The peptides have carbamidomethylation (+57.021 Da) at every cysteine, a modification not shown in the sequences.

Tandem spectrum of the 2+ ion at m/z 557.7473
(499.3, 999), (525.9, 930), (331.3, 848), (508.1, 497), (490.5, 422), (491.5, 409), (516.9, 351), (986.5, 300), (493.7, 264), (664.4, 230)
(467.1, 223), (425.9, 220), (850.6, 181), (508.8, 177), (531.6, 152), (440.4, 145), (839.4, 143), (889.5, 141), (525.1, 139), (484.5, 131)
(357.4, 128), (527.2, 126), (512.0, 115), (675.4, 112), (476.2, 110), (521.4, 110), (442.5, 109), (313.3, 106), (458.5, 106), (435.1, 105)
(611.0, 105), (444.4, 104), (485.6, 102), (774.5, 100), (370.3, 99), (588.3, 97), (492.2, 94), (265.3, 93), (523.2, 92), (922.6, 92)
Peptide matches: {"KPDVSHGEM(ox)V": "99%"}
Elemental formula: C46H75N13O17S | Precursor mass error: -29.1 ppm | Intensity explained: 30% | Bond coverage: 8 of 9 | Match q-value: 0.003 | Source protein: C4b-binding protein alpha chain (C4BPA, P04003) | Taxon: Homo sapiens | Precursor neutral mass: 1113.480 Da | Termini: one end was not made by the enzyme | Residues whose order the peaks leave open: G7-E8
Assigned peaks:
  265.3 y2
  313.3 a3
  425.9 b8++
  440.4 b4
  499.3 b9++
  588.3 y5
  664.4 b6
  675.4 y6
  774.5 y7
  850.6 b8
  889.5 y8
  986.5 y9

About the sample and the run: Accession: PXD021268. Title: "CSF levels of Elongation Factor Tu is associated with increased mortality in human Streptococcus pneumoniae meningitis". The sample derives from Homo sapiens. The sample: material: cerebrospinal fluid; clinical group: pneumococcal meningitis; time: hospital admission, before antibiotics. Protease for the digest: trypsin. Instrument: LTQ Orbitrap (fragmentation by CID). Fragment tolerance: 0.5 m/z.